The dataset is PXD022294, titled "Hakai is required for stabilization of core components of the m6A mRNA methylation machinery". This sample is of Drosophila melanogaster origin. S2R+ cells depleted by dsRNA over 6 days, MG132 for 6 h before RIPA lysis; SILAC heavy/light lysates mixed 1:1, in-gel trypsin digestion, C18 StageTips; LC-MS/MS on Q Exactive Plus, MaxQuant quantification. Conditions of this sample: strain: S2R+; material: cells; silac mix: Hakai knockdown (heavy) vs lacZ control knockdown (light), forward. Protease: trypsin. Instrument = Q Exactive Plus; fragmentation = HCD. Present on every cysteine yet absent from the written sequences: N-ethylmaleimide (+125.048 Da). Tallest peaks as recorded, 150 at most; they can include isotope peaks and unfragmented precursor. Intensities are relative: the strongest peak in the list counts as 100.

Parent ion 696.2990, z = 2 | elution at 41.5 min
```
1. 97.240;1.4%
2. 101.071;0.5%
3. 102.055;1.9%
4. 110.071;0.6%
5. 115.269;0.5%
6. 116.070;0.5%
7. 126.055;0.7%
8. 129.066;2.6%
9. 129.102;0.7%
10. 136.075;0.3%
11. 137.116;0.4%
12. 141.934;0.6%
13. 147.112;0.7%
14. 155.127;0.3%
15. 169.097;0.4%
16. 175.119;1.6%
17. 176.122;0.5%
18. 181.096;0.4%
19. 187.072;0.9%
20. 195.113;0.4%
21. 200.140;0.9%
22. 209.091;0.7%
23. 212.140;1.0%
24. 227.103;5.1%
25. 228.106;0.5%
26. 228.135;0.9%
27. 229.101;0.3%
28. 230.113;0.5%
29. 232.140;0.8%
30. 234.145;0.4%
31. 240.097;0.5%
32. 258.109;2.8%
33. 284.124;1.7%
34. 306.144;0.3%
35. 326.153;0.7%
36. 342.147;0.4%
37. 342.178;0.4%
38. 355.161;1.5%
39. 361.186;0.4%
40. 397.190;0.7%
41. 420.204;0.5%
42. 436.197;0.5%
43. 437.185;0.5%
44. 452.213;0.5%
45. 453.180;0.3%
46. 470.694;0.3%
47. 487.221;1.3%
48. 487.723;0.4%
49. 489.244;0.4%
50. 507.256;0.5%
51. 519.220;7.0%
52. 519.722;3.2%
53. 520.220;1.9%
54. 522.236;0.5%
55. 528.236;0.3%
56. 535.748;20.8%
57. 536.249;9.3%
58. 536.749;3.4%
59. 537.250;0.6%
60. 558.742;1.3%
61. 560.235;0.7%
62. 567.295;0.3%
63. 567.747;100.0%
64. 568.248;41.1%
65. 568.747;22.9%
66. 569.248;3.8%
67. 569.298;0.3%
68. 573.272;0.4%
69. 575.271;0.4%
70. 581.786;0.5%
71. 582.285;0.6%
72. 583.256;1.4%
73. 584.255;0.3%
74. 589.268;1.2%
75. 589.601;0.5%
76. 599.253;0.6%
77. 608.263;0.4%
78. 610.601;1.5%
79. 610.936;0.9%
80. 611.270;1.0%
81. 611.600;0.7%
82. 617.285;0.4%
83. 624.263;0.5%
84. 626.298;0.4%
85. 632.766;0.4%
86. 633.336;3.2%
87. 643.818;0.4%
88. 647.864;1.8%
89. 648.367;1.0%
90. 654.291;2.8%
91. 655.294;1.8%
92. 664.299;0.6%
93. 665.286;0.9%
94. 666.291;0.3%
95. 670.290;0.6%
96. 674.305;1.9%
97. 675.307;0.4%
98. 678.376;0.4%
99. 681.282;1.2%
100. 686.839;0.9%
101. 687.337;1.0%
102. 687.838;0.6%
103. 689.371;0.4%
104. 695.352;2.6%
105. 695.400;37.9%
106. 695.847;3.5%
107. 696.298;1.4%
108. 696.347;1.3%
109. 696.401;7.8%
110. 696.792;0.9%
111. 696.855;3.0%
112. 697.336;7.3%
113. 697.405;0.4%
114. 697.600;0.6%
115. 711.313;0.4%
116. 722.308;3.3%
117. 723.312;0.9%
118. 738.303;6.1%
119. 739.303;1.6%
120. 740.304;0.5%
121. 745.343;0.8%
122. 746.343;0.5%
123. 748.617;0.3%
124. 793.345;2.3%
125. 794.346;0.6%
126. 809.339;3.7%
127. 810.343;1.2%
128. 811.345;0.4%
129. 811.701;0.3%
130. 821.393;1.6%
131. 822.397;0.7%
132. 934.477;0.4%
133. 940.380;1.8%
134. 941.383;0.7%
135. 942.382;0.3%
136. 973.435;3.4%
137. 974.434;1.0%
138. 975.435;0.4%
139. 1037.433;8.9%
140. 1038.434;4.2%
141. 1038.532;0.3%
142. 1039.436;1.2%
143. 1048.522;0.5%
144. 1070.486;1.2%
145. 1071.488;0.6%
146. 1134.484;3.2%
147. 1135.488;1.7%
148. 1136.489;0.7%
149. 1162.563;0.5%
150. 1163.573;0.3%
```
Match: AGEPPMAGGGM[+15.9949]GMGR (prob. 55%) / AGEPPMAGGGMGM[+15.9949]GR (prob. 45%)
Same sequence; the site is what is uncertain.
From protein: T-complex protein 1 subunit eta (CCT7, Q9VHL2); Residues: 524-538; Neutral mass: 1390.583 Da
Assignments under the best match:
- a2+, 101.071
- imm. E, 102.055
- b2+, 129.066
- y1+, 175.119
- y1+ isotope, 176.122
- internal GE, 187.072
- internal PP, 195.113
- internal EP-H2O, 209.091
- internal EP, 227.103
- internal EP isotope, 228.106
- internal PM, 229.101
- a3+, 230.113
- y2+, 232.140
- b3-H2O+, 240.097
- b3+, 258.109
- internal GEP, 284.124
- internal PPM, 326.153
- b4+, 355.161
- internal PPMA, 397.190
- y4+, 420.204
- b5+, 452.213
- y10++, 470.694
- y11-CH4SO++, 487.221
- y11-CH4SO++ isotope, 487.723
- y11++, 519.220
- y11++ isotope, 519.722
- y11++ 2nd isotope, 520.220
- y12-CH4SO++, 535.748
- y12-CH4SO++ isotope, 536.249
- y12-CH4SO++ 2nd isotope, 536.749
- y12-CH4SO++ 3rd isotope, 537.250
- y12++, 567.747
- y12++ isotope, 568.248
- y12++ 2nd isotope, 568.747
- y12++ 3rd isotope, 569.248
- b6+, 583.256
- b6+ isotope, 584.255
- y7-CH4SO+, 617.285
- y6+, 624.263
- a7+, 626.298
- b7+, 654.291
- b7+ isotope, 655.294
- precursor-CH4SO++, 664.299
- y8-CH4SO+, 674.305
- y8-CH4SO+ isotope, 675.307
- y7+, 681.282
- precursor++, 696.298
- b8+, 711.313
- y8+, 738.303
- y8+ isotope, 739.303
- y8+ 2nd isotope, 740.304
- y9-CH4SO+, 745.343
- y9-CH4SO+ isotope, 746.343
- y9+, 809.339
- y9+ isotope, 810.343
- y9+ 2nd isotope, 811.345
- y10+, 940.380
- y10+ isotope, 941.383
- y10+ 2nd isotope, 942.382
- y11-CH4SO+, 973.435
- y11-CH4SO+ isotope, 974.434
- y11-CH4SO+ 2nd isotope, 975.435
- y11+, 1037.433
- y11+ isotope, 1038.434
- y11+ 2nd isotope, 1039.436
- y12-CH4SO+, 1070.486
- y12-CH4SO+ isotope, 1071.488
- y12+, 1134.484
- y12+ isotope, 1135.488
- y12+ 2nd isotope, 1136.489